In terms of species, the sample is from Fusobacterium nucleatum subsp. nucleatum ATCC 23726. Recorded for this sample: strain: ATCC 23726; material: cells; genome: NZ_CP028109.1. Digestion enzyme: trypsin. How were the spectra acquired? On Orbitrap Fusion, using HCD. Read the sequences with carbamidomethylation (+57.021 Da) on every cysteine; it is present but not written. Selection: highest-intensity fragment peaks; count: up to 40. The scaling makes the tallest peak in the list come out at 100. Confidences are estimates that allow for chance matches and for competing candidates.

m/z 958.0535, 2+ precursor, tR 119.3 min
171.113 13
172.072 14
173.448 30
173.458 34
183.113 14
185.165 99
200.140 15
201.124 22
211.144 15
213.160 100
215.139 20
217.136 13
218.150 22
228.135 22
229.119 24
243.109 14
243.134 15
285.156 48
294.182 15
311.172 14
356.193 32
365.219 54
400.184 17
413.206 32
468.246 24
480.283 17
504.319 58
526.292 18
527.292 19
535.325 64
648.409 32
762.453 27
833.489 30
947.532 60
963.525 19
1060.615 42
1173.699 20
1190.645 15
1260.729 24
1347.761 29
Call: IVLGNASSLINANIGIFAK (near certain)
Calculated mass: 1914.0938 Da
Precursor error: -0.7 ppm
Intensity explained: 67%
Bonds covered: 12 of 18
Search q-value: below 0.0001
Protein match: Autotransporter beta-domain protein (HMPREF0397_0488, D5RBA3)
Residues: 1223-1241
Protein's organism: Fusobacterium nucleatum
Measured neutral mass: 1914.092 Da
Peak labels: y2 +AK at 218.150, y3 +F at 365.219, y5 +GI at 535.325, y6 +I at 648.409, y7 +N at 762.453, y8 +A at 833.489, y9 +N at 947.532, y10 +I at 1060.615, y11 +L at 1173.699, y12 +S at 1260.729, y13 +S at 1347.761, b2 +IV at 213.160, y2-H2O at 200.140, y2-NH3 at 201.124, b5-NH3 at 480.283, a2 at 185.165, LG internal at 171.113, GN internal at 172.072, IN internal at 228.135, GNA internal at 243.109, LGN internal at 285.156, LGNA internal at 356.193